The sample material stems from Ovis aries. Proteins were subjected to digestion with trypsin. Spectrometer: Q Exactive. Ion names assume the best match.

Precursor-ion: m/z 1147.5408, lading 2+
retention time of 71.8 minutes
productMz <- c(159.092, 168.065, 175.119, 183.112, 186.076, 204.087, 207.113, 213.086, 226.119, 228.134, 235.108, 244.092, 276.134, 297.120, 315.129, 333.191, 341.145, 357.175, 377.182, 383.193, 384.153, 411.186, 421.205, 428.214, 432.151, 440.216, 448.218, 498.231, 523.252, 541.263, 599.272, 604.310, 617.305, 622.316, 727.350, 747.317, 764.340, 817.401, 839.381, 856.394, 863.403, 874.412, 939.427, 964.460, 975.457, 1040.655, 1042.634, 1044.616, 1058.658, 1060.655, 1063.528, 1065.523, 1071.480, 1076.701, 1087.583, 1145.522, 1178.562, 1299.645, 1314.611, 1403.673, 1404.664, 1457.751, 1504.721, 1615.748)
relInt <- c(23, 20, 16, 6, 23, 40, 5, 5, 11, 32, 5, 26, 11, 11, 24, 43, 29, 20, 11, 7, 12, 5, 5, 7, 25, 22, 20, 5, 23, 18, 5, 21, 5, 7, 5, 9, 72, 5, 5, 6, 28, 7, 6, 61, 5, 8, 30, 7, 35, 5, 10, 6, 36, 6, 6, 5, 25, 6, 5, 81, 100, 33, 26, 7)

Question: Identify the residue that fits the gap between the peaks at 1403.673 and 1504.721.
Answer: A gap of 101.048 fits threonine (T), residue mass 101.048.

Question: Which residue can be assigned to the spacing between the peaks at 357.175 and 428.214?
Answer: Between the peaks lies a gap of 71.039, matching alanine (A), for which the residue mass is 71.037.

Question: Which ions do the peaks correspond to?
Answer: y2 at 333.19; y3 at 448.22; y5 at 604.31; y6 at 764.34; y7 at 863.40; y8 at 964.46; y9 at 1063.53; y10 at 1178.56; y12 at 1403.67; y13 at 1504.72; b2 at 228.13; b3 at 357.18; b4 at 428.21; y6-NH3 at 747.32; y14-NH3 at 1615.75; b4-NH3 at 411.19; b8-NH3 at 874.41; int. SF-CO at 207.11; int. PQ at 226.12; int. SF at 235.11; int. NE at 244.09; int. FQ at 276.13; int. NEA-H2O at 297.12; int. NEA at 315.13; int. PQD at 341.15; int. FQT at 377.18; int. PQDV at 440.22; int. PQDVT at 541.26; immonium W at 159.09

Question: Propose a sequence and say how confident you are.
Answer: LNEASFQTPQDVTVC[Carbamidomethyl]GVDWK
Confidence: 99%

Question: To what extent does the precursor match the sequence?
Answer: From the calculated m/z, 1147.5415, an error of -0.6 ppm follows.

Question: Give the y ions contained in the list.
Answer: y2, y3, y5, y6, y7, y8, y9, y10, y12 and y13.

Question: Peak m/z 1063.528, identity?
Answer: The signal at m/z 1063.528 corresponds to y9, namely the last 9 residues (VTVCGVDWK), charge 1+.

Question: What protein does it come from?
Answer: Synaptophysin like 1 (SYPL1, A0AC11ES67), residues 124 to 143 (not unique: other genes encoding it, 1).